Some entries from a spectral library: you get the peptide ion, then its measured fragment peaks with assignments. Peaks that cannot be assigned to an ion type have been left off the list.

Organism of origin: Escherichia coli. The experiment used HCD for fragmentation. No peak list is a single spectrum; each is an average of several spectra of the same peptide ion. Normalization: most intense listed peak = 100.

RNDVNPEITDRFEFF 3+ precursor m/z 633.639
120.081 100 imm. F
166.087 28 y1
197.128 6 int(IT-H2O)
199.108 10 int(PE-CO)
215.139 7 int(IT)
217.081 2 int(TD)
227.103 15 int(PE)
313.154 11 y2
386.178 15 b3
404.684 4 b7-NH3^2
485.246 10 b4
571.293 4 a5
582.264 4 b5-NH3
599.290 52 b5
655.827 6 b11^2
745.367 5 y5
785.371 5 b13-NH3^2
793.882 29 b13^2
797.388 5 a7
825.385 18 b7
860.395 6 y6
867.419 9 b14^2
961.443 21 y7
1074.526 17 y8
Chance of being right: 99%

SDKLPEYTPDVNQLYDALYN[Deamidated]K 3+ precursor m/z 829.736
171.113 8 int(TP-CO)
183.149 10 int(LP-CO)
185.092 6 int(PD-CO)
187.071 5 int(DA)
199.108 11 int(TP)
203.066 4 b2
211.144 7 int(LP)
213.087 47 int(PD)
214.119 5 int(VN)
227.103 25 int(PE)
242.150 7 int(QL)
243.109 16 int(NQ)
244.130 13 y2-H2O
245.113 7 y2-NH3
262.140 57 y2
265.118 6 int(YT)
300.155 8 int(DAL)
312.155 17 int(PDV)
313.152 10 b3-H2O
314.134 7 b3-NH3
331.161 16 b3
342.177 4 int(VNQ)
350.134 12 int(YDA)
356.193 6 int(NQL)
390.165 20 int(PEY)
407.193 7 y3-H2O
416.251 3 a4
425.203 51 y3
426.197 16 int(PDVN)
426.237 16 b4-H2O
444.246 58 b4
538.291 17 y4
554.256 17 int(PDVNQ)
609.324 31 y5
667.341 8 int(PDVNQL)
670.343 15 b6
703.292 12 int(PEYTPD)
724.352 38 y6
744.356 9 b13^2
768.867 8 y13-NH3^2
777.378 18 y13^2
805.405 8 a7
815.390 6 b7-H2O
827.902 5 y14^2
833.404 29 b7
887.414 100 y7
906.456 11 a8
916.435 20 b8-H2O
934.450 46 b8
1000.498 57 y8
1111.538 15 y9-NH3
1128.554 18 y9
1146.532 22 b10
1225.577 8 y10-NH3
1227.595 8 b11-H2O
1242.602 30 y10
1245.601 14 b11
1341.664 8 y11
1359.639 9 b12
1553.751 16 y13
Chance of being right: 99%